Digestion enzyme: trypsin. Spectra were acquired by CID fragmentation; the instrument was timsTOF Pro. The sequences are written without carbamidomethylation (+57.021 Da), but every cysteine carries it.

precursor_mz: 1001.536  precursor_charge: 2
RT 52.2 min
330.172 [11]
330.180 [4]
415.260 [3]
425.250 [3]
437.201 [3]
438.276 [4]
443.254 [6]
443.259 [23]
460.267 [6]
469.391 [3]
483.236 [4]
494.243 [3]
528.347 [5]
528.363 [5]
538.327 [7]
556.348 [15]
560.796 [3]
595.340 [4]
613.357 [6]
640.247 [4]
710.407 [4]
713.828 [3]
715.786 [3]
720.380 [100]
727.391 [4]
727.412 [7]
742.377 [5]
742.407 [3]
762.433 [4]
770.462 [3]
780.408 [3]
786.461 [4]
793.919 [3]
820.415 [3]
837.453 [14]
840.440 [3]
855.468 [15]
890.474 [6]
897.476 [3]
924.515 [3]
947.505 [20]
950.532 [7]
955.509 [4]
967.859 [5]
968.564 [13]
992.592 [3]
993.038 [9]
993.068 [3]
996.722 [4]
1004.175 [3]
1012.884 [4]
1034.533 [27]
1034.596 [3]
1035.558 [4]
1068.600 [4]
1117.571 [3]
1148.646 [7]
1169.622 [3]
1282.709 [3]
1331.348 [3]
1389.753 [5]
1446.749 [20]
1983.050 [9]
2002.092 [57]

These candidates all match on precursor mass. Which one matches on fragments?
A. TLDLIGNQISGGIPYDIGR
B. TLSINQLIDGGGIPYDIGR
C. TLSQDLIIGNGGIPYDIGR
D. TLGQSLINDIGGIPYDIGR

Answer: A (TLDLIGNQISGGIPYDIGR). Counting the matched b and y ions gives 13 for A, 6 for B, 5 for C and 5 for D.

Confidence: 99%
Marked peaks: 720.38 y6, 890.47 y8, 947.51 y9, 1034.53 y10, 1446.75 y14, 780.41 y15^2, 330.17 b3, 443.25 b4, 556.35 b5, 613.36 b6, 727.39 b7, 855.47 b8, 968.56 b9, 1169.62 b12, 1282.71 b13, 425.25 b4-H2O, 538.33 b5-H2O, 595.34 b6-H2O, 837.45 b8-H2O, 950.53 b9-H2O, 415.26 a4, 528.35 a5, 993.04 prec-NH3^2